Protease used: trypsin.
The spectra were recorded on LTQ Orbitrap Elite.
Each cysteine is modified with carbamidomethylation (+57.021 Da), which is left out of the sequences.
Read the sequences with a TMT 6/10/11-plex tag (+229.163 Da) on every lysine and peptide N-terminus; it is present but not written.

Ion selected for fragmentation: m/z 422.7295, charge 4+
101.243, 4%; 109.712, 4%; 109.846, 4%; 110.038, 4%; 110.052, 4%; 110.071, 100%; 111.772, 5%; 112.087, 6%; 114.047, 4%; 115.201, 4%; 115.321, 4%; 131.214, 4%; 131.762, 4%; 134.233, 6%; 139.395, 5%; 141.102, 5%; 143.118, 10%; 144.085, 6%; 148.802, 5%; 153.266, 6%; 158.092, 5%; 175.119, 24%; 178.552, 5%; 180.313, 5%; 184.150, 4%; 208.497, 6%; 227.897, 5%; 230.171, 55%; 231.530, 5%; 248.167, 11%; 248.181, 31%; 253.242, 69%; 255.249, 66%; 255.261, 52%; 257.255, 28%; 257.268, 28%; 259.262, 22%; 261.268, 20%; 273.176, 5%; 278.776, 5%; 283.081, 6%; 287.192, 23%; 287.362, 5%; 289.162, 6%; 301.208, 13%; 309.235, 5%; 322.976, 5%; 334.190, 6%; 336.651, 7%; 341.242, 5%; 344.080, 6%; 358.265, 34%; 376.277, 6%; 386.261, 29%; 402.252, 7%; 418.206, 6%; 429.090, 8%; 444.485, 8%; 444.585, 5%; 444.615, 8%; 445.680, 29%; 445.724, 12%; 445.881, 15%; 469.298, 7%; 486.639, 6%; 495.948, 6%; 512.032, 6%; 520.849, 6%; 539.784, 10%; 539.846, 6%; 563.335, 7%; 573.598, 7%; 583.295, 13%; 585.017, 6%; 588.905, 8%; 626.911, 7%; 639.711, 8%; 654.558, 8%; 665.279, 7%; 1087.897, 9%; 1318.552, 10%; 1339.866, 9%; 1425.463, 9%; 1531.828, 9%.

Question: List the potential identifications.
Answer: GVHSGKMDENR 0.99

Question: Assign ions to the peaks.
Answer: 110.071 immonium H, 112.087 immonium R-NH3, 158.092 y1-NH3+, 175.119 y1+, 230.171 tag ion, 287.192 b1+, 289.162 y2+, 334.190 b5++, 358.265 a2+, 386.261 b2+, 418.206 y3+, 539.784 y7++, 583.295 y8++

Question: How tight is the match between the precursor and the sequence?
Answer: Since the calculated m/z is 422.7292, the error works out to +0.7 ppm.

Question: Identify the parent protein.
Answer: Dihydropyrimidinase (A0A3Q2CQB2), residues 359 to 369.

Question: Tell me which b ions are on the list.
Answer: b1, b2 and b5.